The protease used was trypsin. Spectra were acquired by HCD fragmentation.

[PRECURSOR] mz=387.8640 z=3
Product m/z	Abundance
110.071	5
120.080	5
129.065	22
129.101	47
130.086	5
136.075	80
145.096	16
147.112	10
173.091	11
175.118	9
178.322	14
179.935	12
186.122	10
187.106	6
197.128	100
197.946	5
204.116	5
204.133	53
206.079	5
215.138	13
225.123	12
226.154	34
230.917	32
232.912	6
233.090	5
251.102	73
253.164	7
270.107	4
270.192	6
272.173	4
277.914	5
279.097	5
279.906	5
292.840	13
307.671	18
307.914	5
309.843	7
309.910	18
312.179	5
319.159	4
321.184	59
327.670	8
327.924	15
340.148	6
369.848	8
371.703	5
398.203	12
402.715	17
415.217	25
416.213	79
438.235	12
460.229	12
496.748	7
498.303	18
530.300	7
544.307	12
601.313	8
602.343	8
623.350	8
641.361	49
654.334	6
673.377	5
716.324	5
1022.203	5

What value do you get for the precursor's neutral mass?
1160.570 Da, found by subtracting 1.00728 from the m/z and multiplying the difference by 3.

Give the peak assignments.
129.101 -> y1-18; 130.086 -> y1-17; 136.075 -> Y immonium; 147.112 -> y1; 186.122 -> y2-18; 187.106 -> y2-17; 204.133 -> y2; 215.138 -> a2; 225.123 -> b2-18; 226.154 -> int. PK; 251.102 -> int. DY-28; 270.107 -> int. PDG; 279.097 -> int. DY; 312.179 -> y6-18(2+); 319.159 -> y3; 321.184 -> y6(2+); 340.148 -> b3-18; 398.203 -> y4-18; 402.715 -> y7(2+); 416.213 -> y4; 438.235 -> int. PKPD; 460.229 -> y8(2+); 544.307 -> y5; 623.350 -> y6-18; 641.361 -> y6

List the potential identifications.
EIDYPKPDGK 99%